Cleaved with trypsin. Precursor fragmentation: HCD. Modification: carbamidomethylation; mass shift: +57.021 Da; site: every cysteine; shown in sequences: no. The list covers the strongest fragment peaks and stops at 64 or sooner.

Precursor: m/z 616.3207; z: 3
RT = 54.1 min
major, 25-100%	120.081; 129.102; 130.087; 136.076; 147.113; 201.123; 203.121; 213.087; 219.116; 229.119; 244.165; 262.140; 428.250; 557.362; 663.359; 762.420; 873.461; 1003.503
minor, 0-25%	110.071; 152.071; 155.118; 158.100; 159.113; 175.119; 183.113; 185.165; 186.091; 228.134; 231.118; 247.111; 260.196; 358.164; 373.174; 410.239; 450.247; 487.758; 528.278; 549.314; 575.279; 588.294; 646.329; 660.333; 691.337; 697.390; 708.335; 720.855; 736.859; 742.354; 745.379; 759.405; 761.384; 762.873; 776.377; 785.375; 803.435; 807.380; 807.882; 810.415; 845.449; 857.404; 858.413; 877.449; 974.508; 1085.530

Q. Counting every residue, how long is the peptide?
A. A total of 15 residues.

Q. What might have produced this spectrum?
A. VQFRDLNPDVNVFQR (99%)

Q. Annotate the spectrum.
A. 120.08 immonium F | 175.12 y1 | 228.13 b2 | 450.25 y3 | 487.76 y8++ | 549.31 y4 | 646.33 b5 | 663.36 y5 | 759.41 b6 | 762.42 y6 | 810.42 y13++ | 873.46 b7 | 877.45 y7 | 974.51 y8 | 1085.53 b9

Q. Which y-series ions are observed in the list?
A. y1, y3, y4, y5, y6, y7, y8 and y13.

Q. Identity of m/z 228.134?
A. That's b2 at m/z 228.134, in other words the first 2 residues (VQ), charge 1+.

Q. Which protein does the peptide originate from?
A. V-type proton ATPase 116 kDa subunit a 1 (ATP6V0A1, Q93050, Homo sapiens), residues 35 to 49; it is shared, with other genes numbering 1.